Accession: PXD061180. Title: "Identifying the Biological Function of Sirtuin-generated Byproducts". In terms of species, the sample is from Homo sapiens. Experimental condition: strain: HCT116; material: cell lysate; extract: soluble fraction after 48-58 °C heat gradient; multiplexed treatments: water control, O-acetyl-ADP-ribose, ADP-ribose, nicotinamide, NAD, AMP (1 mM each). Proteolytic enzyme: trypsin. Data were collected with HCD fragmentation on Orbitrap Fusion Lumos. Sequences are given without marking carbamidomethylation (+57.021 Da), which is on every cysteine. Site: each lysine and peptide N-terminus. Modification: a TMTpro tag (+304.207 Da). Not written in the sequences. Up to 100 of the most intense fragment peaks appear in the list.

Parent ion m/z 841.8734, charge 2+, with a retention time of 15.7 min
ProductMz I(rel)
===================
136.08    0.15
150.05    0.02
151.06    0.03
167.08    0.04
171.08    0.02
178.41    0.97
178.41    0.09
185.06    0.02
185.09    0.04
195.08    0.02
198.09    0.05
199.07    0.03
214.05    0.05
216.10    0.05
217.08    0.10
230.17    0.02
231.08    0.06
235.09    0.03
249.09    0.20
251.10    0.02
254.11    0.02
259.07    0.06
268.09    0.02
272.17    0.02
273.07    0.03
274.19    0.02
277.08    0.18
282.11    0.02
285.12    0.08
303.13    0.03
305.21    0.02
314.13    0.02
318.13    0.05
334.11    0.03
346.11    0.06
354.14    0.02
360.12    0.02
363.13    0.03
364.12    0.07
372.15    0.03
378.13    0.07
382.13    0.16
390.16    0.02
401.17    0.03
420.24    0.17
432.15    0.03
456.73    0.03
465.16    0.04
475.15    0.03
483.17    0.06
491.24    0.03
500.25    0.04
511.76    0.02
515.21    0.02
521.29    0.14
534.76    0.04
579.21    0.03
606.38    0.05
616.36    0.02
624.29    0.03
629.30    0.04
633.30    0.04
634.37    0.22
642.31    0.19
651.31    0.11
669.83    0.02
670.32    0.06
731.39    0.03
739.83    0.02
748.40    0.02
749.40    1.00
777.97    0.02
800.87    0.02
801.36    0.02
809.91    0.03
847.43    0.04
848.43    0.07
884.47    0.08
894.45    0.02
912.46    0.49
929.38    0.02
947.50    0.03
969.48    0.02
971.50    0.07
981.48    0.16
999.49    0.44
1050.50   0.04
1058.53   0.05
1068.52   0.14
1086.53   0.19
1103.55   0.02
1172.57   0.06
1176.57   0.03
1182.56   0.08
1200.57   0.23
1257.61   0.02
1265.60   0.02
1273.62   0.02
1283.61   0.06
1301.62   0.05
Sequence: DTLDYSSNTM[+15.9949]ES
Certainty: 0.99
Mods: oxidation on M10 | Elemental formula: C62[13C]7H108N14[15N]2O30S | Calculated monoisotopic mass: 1681.7314 Da | Bonds covered: 10 of 11 | Organism: Homo sapiens | Precursor neutral mass: 1681.732 Da | Order taken from the database: E11-S12
Ion assignments: 136.08 [immonium Y] | 198.09 [int(NT-H2O)] | 216.10 [int(NT)] | 217.08 [y2-H2O] | 231.08 [int(TM[+15.9949]-H2O)] | 235.09 [y2] | 249.09 [int(TM[+15.9949])] | 251.10 [int(YS)] | 259.07 [int(M[+15.9949]E-H2O)] | 277.08 [int(M[+15.9949]E)] | 285.12 [int(SNT-H2O)] | 303.13 [int(SNT)] | 305.21 [intact tag] | 318.13 [y3-CH4SO] | 360.12 [int(TM[+15.9949]E-H2O)] | 363.13 [int(NTM[+15.9949])] | 364.12 [y3-H2O] | 378.13 [int(TM[+15.9949]E)] | 382.13 [y3] | 390.16 [int(SSNT)] | 420.24 [b1] | 465.16 [y4-H2O] | 483.17 [y4] | 521.29 [b2] | 579.21 [y5-H2O] | 606.38 [a3] | 616.36 [b3-H2O] | 634.37 [b3] | 731.39 [b4-H2O] | 749.40 [b4] | 884.47 [a5] | 894.45 [b5-H2O] | 912.46 [b5] | 971.50 [a6] | 981.48 [b6-H2O] | 999.49 [b6] | 1058.53 [a7] | 1068.52 [b7-H2O] | 1086.53 [b7] | 1172.57 [a8] | 1182.56 [b8-H2O] | 1200.57 [b8] | 1273.62 [a9] | 1283.61 [b9-H2O] | 1301.62 [b9]